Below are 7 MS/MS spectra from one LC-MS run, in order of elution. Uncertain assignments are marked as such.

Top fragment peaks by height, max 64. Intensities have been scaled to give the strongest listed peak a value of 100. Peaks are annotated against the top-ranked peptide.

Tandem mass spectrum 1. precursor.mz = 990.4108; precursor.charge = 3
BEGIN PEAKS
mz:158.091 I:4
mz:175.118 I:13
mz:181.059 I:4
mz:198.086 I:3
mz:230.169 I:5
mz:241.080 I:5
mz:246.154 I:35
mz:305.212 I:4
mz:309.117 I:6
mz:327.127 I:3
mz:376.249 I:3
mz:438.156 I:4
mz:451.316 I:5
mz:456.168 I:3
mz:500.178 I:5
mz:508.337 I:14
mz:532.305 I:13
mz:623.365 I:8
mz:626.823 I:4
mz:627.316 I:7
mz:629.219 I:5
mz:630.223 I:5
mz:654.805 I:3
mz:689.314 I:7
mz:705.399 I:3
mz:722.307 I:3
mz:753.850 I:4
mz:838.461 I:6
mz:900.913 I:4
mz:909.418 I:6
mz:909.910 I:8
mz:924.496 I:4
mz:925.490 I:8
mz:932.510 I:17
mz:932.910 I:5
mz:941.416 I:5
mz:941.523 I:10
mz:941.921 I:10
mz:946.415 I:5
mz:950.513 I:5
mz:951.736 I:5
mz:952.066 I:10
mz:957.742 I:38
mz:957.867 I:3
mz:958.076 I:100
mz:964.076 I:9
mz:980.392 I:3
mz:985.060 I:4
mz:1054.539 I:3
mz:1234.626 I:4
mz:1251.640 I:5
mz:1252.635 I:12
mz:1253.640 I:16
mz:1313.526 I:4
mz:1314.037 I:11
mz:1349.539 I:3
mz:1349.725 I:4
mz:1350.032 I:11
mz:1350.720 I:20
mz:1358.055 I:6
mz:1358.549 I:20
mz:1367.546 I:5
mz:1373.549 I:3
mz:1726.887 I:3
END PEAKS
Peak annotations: y1 +R = 175.12, y2 +A = 246.15, y6 = 722.31, y8 +EE = 980.39, b8(2+) = 654.81, y1-17 = 158.09, b9-98(2+) = 689.31, b13-98(2+) = 946.42, b19-98(2+) = 1313.53, p-98(3+) = 957.74, whole tag = 305.21, p-98(3+)+i = 958.08, b19-98(2+)+i = 1314.04
Match: (+304.21)-ESRQEEMNS(+79.97)QQEEEEMETDAR
Probability: 0.90
Modified residues: a TMTpro tag on the N-terminus and phosphorylation on S9 | Organism: Homo sapiens | Residues whose order the peaks leave open: E1-N8, S9-E13, M16-D19

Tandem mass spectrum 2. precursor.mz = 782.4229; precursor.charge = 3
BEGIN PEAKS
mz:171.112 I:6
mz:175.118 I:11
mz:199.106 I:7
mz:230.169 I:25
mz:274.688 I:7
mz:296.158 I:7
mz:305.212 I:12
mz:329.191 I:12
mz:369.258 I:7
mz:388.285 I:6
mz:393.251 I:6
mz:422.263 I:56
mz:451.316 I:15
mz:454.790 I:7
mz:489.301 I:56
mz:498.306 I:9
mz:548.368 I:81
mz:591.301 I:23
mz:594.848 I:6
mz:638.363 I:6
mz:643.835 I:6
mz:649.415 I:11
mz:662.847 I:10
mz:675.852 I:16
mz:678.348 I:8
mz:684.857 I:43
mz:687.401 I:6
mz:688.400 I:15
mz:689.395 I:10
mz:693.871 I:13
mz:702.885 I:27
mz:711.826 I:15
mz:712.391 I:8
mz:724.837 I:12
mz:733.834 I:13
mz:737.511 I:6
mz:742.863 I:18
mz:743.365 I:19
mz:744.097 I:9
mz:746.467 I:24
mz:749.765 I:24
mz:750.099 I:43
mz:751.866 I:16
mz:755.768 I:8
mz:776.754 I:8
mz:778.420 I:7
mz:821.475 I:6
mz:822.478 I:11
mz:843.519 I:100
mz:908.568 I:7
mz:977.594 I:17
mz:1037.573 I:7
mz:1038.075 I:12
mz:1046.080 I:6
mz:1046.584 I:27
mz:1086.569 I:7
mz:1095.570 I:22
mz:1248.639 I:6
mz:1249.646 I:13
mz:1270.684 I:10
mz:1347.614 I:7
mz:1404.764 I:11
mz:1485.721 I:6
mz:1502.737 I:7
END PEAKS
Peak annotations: y1 +K(+304.21) = 451.32, y2 +P = 548.37, y2(2+) = 274.69, y3 +T = 649.42, y4 +P = 746.47, y5 +P = 843.52, y5(2+) = 422.26, y9 = 1270.68, b1 +(+304.21)-K(+304.21) = 737.51, b1(2+) = 369.26, b3 +GN = 908.57, b3(2+) = 454.79, b6(2+) +S(+79.97)PN = 643.84, b8 +SE = 1502.74, b8(2+) = 751.87, b4-98 = 977.59, b4-98(2+) = 489.30, b6-98(2+) = 594.85, b7-98(2+) = 638.36, b7-18(2+) = 678.35, b8-98 = 1404.76, b8-17 = 1485.72, b8-98(2+) = 702.89, b8-18(2+) = 742.86, b8-17(2+) = 743.37, p-98(3+) = 749.77, PT-28 internal = 171.11, PT internal = 199.11, PPT internal = 296.16, whole tag = 305.21, p-98(3+)+i = 750.10
Match: (+304.21)-K(+304.21)GNS(+79.97)PNSEPPTPK(+304.21)
Probability: 0.99
Modified residues: a TMTpro tag on the N-terminus, a TMTpro tag on K1, phosphorylation on S4 and a TMTpro tag on K13 | Organism: Homo sapiens | Residues whose order the peaks leave open: G2-N3, P5-N6, S7-E8

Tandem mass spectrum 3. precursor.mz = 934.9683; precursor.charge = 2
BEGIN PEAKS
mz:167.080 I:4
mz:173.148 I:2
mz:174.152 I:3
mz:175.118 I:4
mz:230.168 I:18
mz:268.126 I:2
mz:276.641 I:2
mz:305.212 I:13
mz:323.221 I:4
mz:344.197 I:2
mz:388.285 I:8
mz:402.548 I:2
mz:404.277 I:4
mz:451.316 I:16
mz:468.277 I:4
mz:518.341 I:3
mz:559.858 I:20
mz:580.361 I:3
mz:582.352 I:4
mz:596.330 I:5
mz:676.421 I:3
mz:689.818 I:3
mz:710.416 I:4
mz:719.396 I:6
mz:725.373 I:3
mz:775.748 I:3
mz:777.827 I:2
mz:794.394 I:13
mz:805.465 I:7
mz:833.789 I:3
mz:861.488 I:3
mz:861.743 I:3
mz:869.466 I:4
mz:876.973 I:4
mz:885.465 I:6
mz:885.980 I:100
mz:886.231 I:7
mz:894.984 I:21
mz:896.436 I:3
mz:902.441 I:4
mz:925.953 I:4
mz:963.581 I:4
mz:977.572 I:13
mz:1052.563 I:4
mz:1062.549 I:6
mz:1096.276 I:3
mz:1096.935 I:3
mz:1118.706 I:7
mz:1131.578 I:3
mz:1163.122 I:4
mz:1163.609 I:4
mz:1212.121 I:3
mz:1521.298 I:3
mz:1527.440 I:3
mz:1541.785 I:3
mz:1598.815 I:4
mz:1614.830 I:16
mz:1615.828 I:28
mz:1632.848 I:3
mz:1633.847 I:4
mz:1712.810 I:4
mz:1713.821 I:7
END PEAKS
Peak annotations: y1 +K(+304.21) = 451.32, y2 +M = 582.35, y3 +Q = 710.42, y6 +PGI = 977.57, b1 +(+304.21)-Y = 468.28, b2 +Q = 596.33, b3 +E = 725.37, b4-98 = 794.39, p-98(2+) = 885.98, p-18(2+) = 925.95, whole tag = 305.21
Match: (+304.21)-YQES(+79.97)PGIQMK(+304.21)
Probability: 0.99
Modified residues: a TMTpro tag on the N-terminus, phosphorylation on S4 and a TMTpro tag on K10 | Organism: Homo sapiens | Residues whose order the peaks leave open: P5-I7

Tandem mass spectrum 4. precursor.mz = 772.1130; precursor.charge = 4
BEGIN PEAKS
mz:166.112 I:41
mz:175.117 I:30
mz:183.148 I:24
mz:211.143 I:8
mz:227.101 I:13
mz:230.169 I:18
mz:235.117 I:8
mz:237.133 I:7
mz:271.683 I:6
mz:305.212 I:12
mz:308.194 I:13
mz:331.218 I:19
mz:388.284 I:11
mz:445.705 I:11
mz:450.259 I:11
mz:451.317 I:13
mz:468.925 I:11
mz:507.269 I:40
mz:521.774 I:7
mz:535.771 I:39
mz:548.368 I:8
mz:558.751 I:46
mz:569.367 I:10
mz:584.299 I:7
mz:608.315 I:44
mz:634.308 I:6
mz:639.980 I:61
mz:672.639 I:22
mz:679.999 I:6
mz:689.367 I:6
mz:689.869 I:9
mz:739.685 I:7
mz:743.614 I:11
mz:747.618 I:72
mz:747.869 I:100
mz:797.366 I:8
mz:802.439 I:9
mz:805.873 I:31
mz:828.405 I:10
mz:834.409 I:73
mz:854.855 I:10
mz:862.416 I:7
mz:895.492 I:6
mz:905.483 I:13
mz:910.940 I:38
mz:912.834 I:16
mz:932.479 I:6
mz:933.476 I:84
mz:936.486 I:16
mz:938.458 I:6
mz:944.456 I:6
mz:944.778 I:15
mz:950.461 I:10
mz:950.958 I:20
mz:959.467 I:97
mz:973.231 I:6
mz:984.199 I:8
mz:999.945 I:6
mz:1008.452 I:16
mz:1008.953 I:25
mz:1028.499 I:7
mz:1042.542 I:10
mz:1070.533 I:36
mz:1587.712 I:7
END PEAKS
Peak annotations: y1 +R = 175.12, y2 +R = 331.22, y2(2+) = 166.11, y7(2+) = 445.71, y9(2+) +PE = 558.75, y14(2+) = 854.86, y17(2+) +PPL = 1008.45, y17(3+) = 672.64, b2 +(+304.21)-SD = 507.27, b3 +T = 608.32, b5 +PE = 834.41, b6 +V = 933.48, b7 +H = 1070.53, b7(2+) = 535.77, b8(2+) +P = 584.30, b10(2+) +PL = 689.37, y14-98(2+) = 805.87, y15-98(2+) = 862.42, y16-98(2+) = 910.94, y17-98(2+) = 959.47, y17-17(2+) = 999.95, b15-98(2+) = 936.49, a6 = 905.48, a7 = 1042.54, p-98(4+) = 747.62, PL-28 internal = 183.15, PL internal = 211.14, PE internal = 227.10, HP internal = 235.12, VH internal = 237.13, PPL internal = 308.19, whole tag = 305.21, b10(2+)+i = 689.87, p-98(4+)+i = 747.87, y17(2+)+i = 1008.95
Match: (+304.21)-SDTPEVHPPLPISQS(+79.97)PENESNDRR
Probability: 0.80
Close rivals: (+304.21)-SDTPEVHPPLPIS(+79.97)QSPENESNDRR (0.15)
These differ only in where the modification sits.
Organism: Homo sapiens

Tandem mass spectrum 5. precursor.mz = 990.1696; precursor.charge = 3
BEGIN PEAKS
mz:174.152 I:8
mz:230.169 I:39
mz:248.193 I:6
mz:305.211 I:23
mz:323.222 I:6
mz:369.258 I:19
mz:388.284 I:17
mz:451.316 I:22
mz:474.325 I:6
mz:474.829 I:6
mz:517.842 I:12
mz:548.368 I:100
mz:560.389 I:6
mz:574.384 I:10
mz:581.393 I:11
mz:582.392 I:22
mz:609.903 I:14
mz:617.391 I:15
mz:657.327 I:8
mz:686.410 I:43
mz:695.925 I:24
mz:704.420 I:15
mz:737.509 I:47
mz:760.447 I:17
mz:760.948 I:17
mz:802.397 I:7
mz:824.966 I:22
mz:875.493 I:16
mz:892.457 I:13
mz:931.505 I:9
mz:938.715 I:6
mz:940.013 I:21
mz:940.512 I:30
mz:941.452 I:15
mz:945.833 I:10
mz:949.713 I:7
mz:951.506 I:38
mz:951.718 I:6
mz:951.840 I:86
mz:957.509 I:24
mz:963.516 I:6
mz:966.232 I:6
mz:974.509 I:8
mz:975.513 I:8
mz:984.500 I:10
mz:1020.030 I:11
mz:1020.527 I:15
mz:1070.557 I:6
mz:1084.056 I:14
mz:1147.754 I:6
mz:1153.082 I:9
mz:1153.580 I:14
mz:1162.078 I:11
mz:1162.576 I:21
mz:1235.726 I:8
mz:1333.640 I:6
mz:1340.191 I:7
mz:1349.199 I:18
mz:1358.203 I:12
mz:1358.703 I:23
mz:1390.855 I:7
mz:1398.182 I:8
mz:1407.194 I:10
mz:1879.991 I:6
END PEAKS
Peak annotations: y1 +K(+304.21) = 451.32, y2 +P = 548.37, y4 +SS(+79.97) = 802.40, b1 +(+304.21)-K(+304.21) = 737.51, b1(2+) = 369.26, b3(2+) +PL = 474.33, b4(2+) +S = 517.84, b5 +L = 1147.75, b5(2+) = 574.38, b6(2+) +A = 609.90, b8 +GD = 1390.86, b8(2+) = 695.93, b9(2+) +E = 760.45, b10(2+) +E = 824.97, b11(2+) +T = 875.49, b12(2+) +E = 940.01, b13(2+) +C(+57.02) = 1020.03, b14(2+) +Q = 1084.06, y3-98 = 617.39, y4-98 = 704.42, b12-17(2+) = 931.51, b16-98(2+) = 1162.08, p-98(3+) = 957.51, p-17(3+) = 984.50, whole tag = 305.21, b3(2+)+i = 474.83, b9(2+)+i = 760.95, b12(2+)+i = 940.51, b13(2+)+i = 1020.53, b16-98(2+)+i = 1162.58
Match: (+304.21)-K(+304.21)PLSLAGDEETEC(+57.02)QSS(+79.97)PK(+304.21)
Probability: 0.95
Modified residues: a TMTpro tag on the N-terminus, a TMTpro tag on K1, carbamidomethylation on C13, phosphorylation on S16 and a TMTpro tag on K18 | Organism: Homo sapiens | Residues whose order the peaks leave open: P2-L3, G7-D8, S15-S16

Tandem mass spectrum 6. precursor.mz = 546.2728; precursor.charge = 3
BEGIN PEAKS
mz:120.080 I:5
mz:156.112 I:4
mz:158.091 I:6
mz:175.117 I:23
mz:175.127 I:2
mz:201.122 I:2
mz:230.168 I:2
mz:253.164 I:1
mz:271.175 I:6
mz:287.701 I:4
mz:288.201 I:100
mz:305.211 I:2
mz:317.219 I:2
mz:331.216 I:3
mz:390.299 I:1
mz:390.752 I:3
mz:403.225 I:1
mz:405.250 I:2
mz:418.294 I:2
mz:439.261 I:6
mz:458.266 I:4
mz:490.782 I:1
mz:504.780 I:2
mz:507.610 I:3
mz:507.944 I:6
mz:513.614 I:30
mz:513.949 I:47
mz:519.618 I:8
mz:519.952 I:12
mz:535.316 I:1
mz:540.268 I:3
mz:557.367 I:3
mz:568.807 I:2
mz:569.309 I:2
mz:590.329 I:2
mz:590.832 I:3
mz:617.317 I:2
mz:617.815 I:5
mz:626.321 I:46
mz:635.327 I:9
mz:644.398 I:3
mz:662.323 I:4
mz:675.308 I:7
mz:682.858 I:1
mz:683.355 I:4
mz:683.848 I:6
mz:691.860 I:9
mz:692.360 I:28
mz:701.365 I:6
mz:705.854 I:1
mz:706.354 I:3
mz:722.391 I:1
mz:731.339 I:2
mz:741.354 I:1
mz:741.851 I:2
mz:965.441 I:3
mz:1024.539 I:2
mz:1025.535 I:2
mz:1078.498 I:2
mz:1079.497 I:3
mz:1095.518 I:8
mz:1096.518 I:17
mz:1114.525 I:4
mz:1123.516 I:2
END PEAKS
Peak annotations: y1 +R = 175.12, y2 +L = 288.20, y3 +D = 403.23, y5 +MQ = 662.32, b1 +(+304.21)-L = 418.29, b2(2+) +R = 287.70, b3(2+) +S = 331.22, b8(2+) = 675.31, y1-17 = 158.09, y2-17 = 271.18, y6-98 = 731.34, y8-98 = 965.44, b2-17 = 557.37, b3-17 = 644.40, b5-98(2+) = 439.26, b6-98(2+) = 504.78, b7-98(2+) = 568.81, b8-98(2+) = 626.32, b9-98(2+) = 682.86, a1 = 390.30, p-98(3+) = 513.61, p-18(3+) = 540.27, Imm-F = 120.08, whole tag = 305.21, p-98(3+)+i = 513.95, b7-98(2+)+i = 569.31
Match: (+304.21)-LRSFS(+79.97)MQDLR
Probability: 0.99
Modified residues: a TMTpro tag on the N-terminus and phosphorylation on S5 | Residues whose order the peaks leave open: F4-S5, M6-Q7

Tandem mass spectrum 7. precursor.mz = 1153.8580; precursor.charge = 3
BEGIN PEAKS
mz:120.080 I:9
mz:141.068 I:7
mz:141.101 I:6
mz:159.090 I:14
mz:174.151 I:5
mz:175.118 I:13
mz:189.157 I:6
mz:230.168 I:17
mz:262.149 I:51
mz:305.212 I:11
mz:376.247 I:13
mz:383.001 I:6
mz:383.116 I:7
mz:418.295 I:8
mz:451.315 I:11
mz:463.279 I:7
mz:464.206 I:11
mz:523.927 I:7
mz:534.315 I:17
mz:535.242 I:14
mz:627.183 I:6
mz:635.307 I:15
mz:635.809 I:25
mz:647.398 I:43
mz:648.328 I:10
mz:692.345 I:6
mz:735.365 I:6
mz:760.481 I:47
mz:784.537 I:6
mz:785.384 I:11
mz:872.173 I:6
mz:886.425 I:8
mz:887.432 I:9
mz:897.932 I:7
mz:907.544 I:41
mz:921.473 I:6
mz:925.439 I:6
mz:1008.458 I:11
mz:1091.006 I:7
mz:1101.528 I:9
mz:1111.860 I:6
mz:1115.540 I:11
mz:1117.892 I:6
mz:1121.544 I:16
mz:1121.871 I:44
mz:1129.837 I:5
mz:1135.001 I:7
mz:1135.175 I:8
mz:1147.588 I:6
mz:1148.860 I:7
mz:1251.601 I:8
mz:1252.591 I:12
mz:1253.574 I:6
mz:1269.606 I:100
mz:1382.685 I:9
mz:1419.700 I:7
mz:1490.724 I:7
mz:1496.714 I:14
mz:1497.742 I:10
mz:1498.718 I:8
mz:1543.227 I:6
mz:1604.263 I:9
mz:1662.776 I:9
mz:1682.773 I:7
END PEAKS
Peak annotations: y1 +R = 175.12, y2 +S = 262.15, y4 +SD = 464.21, y5 +A = 535.24, y6 +L = 648.33, y7 +H = 785.38, y8 +T = 886.43, y10 +SQ = 1101.53, y12 +PA = 1269.61, y12(2+) = 635.31, y13 +I = 1382.69, y14 +N = 1496.71, b1 +(+304.21)-A = 376.25, b2 +S = 463.28, b3 +A = 534.32, b4 +L = 647.40, b5 +L = 760.48, b6 +F = 907.54, y12-18 = 1251.60, y12-17 = 1252.59, Imm-F = 120.08, Imm-W = 159.09, whole tag = 305.21, y8+i = 887.43
Match: (+304.21)-ASALLFSS(+79.97)DEEDQWNIPASQTHLASDSR
Probability: 0.65
Close rivals: (+304.21)-ASALLFS(+79.97)SDEEDQWNIPASQTHLASDSR (0.35)
These differ only in where the modification sits.

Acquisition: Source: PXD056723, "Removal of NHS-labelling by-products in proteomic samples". Species listed for the study: Homo sapiens and Bos taurus. Sample conditions: strain: Expi293; material: cell line tryptic peptides; treatment: pooled quench conditions; extract: phosphopeptide enriched (Zr IMAC); pooled channels: Tris, hydroxylamine, methylamine quench. Protease for the digest: trypsin. The peptide ions were fragmented by HCD; the mass spectrometer was Orbitrap Ascend.